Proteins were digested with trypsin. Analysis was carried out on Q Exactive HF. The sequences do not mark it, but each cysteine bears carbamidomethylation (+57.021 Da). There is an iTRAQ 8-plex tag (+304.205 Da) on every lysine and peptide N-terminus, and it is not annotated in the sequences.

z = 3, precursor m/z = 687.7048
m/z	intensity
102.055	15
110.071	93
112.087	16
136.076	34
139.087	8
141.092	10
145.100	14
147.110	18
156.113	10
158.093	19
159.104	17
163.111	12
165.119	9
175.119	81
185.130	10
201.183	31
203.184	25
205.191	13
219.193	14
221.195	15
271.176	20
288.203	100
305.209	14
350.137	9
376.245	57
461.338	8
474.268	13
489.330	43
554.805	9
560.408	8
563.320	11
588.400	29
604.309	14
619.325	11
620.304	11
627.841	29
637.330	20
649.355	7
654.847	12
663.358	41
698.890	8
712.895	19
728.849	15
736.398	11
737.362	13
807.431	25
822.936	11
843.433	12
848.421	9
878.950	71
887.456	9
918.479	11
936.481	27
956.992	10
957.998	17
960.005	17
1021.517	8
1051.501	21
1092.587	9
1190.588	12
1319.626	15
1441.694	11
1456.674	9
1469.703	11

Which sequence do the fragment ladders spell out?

With a charge of 3+, the precursor at m/z 687.7048 amounts to 2060.093 Da as a neutral molecule.

The y series is read from the C-terminus and starts from water plus a proton (19.018):
y1 175.119: +156.101 = R
y2 288.203: +113.084 = L/I
y(n) 474.268: +186.065 = a gap that could be W, or A + D, or E + G
y(n) 637.330: +163.062 = Y
y(n) 736.398: +99.068 = V
y(n) 807.431: +71.033 = A
y(n) 936.481: +129.050 = E
y(n) 1051.501: +115.020 = D
What remains between the final y ion and the whole peptide (MH+)? 1009.60 = a gap of unknown composition

b ions in order from the N-terminus, measured from a proton (1.007):
b1 376.245: +375.238 = A with the terminal +304.21
b2 489.330: +113.085 = L/I
b3 588.400: +99.070 = V

The complement of y 1051.501 lies 422.21 from b 588.400: a gap of unknown composition

The steps fix ALV<gap 422.21>DEAVY<gap 186.065>LR, where a mass stands for residues that they leave open. Any L could be I.

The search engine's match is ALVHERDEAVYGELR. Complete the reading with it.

HER accounts for the 422.21 gap (calc. 422.203).
GE accounts for the 186.065 gap (calc. 186.064).
Whole peptide: calculated 2060.096 Da, measured 2060.093.

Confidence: 0.99
Fragment annotation:
y2+ 288.203
immonium H 110.071
y1+ 175.119
b13-NH3++ 878.950
b1+ 376.245
b2+ 489.330
b9++ 663.358
immonium Y 136.076
b8++ 627.841
b3+ 588.400
y8+ 936.481
y7+ 807.431
y9+ 1051.501
y2-NH3+ 271.176
y5+ 637.330
b10++ 712.895
y1-NH3+ 158.093
immonium R-NH3 112.087
immonium E 102.055
y12-NH3++ 728.849
y11-NH3+ 1319.626
y10++ 604.309
y12++ 737.362
y4+ 474.268
y14++ 843.433
y10-NH3+ 1190.588
b9-NH3++ 654.847
y6+ 736.398
b12++ 822.936
y5-H2O+ 619.325
y5-NH3+ 620.304
b7++ 563.320
y8-H2O+ 918.479
YGE internal 350.137
b13++ 887.456
b7-NH3++ 554.805
y12-NH3+ 1456.674
a3+ 560.408
a2+ 461.338